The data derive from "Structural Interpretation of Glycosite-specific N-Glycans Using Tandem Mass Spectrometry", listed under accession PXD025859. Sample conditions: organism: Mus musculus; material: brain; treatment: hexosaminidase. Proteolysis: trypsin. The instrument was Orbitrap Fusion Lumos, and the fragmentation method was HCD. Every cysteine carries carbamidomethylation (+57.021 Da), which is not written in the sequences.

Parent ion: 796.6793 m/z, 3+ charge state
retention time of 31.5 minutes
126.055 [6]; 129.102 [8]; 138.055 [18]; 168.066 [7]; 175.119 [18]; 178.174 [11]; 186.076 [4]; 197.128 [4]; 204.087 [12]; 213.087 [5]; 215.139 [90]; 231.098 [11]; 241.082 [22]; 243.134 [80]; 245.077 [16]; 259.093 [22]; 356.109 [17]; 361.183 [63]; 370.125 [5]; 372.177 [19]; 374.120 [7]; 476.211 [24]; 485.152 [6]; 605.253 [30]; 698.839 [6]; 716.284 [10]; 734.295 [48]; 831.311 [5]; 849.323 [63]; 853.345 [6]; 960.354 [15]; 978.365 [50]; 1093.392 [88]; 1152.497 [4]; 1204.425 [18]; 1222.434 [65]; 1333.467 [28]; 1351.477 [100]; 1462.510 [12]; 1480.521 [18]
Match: HDSSLHTDQQSGELCSESSQR 0.60
Assignments: y1 (175.119); y7 (853.345); y10 (1152.497)
Probably mixed in: LEEEDEDEEDGER (2+), giving b2 (243.134); y3 (361.183); b3 (372.177); y4 (476.211); y5 (605.253); y6 (734.295); y7 (849.323); y8 (978.365); y9 (1093.392); y10 (1222.434); y11 (1351.477); y12 (1480.521)